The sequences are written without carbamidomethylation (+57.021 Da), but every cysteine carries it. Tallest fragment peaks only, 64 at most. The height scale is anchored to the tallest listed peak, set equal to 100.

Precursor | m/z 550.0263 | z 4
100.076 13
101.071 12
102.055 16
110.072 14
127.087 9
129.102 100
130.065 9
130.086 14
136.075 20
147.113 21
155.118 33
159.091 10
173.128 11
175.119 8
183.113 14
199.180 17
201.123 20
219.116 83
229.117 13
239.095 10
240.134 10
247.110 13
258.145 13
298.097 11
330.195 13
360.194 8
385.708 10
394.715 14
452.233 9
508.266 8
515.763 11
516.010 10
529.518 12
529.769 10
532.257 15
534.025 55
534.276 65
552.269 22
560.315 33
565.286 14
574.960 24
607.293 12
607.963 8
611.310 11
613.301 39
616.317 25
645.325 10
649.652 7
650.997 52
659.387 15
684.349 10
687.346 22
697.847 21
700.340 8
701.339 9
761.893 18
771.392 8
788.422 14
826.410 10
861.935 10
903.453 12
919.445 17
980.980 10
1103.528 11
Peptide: M(ox)VLDAEKYKAEDEVQREK, 0.99
Modified residues: oxidation on M1
Formula: C93H153N25O34S
Theoretical neutral mass: 2196.0732 Da
Precursor error: +1.3 ppm
Intensity explained: 72%
Bond coverage: 13 of 17
Protein match: Heat shock 70 kDa protein 1-like (HSPA1L, P34931)
Neutral mass: 2196.076 Da
Residues whose order the peaks leave open: M1-V2, A10-E11, Q15-E17
Peaks accounted for:
147.113: y1
560.315: y4
659.387: y5
330.195: y5 2+
788.422: y6
394.715: y6 2+
903.453: y7
452.233: y7 2+
1103.528: y9
552.269: y9 2+
616.317: y10 2+
697.847: y11 2+
761.893: y12 2+
508.266: y12 3+
826.410: y13 2+
861.935: y14 2+
574.960: y14 3+
919.445: y15 2+
613.301: y15 3+
650.997: y16 3+
247.110: b2
360.194: b3
129.102: y1-H2O
130.086: y1-NH3
258.145: y2-H2O
771.392: y6-NH3
385.708: y6-H2O 2+
183.113: b2-CH4SO
219.116: a2
534.025: prec-CH4SO 4+
201.123: LD-CO internal
229.117: LD internal
101.071: Q immonium
102.055: E immonium
136.075: Y immonium
534.276: prec-CH4SO 4+ M+1

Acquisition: The sample was prepared from Homo sapiens. Proteins were cut into peptides with trypsin. For these spectra the fragmentation method was HCD.